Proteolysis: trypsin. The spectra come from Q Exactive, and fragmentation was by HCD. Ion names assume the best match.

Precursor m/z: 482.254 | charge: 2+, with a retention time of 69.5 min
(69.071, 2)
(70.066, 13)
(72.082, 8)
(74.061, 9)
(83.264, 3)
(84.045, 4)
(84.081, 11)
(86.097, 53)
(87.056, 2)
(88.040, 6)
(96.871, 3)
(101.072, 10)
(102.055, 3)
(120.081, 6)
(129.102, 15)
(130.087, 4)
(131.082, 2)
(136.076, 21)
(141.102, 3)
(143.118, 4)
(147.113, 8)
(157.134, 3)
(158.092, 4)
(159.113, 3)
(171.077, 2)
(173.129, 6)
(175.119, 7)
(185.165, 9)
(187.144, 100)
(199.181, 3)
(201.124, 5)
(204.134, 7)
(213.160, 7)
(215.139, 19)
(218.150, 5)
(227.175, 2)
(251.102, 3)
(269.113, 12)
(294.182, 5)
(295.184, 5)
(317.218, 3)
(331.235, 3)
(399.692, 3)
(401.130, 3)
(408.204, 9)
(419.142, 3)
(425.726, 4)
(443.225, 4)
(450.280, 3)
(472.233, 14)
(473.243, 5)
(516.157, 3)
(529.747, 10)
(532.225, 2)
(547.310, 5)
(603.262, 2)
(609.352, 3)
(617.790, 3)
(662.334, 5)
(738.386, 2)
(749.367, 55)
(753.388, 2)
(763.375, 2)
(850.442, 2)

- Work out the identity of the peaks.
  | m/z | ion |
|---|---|
| 147.113 | y1 +K |
| 218.150 | y2 +A |
| 331.235 | y3 +L |
| 547.310 | y5 +SE |
| 662.334 | y6 +D |
| 749.367 | y7 +S |
| 215.139 | b2 +TL |
| 129.102 | y1-H2O |
| 130.087 | y1-NH3 |
| 201.124 | y2-NH3 |
| 74.061 | a1 |
| 187.144 | a2 |
| 419.142 | int. SDSE |
| 84.045 | imm(E-H2O) |
| 84.081 | imm(K-NH3) |
| 86.097 | imm(L/I) |
| 88.040 | imm(D) |
| 102.055 | imm(E) |

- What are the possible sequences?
  TLSDSELAK - 0.99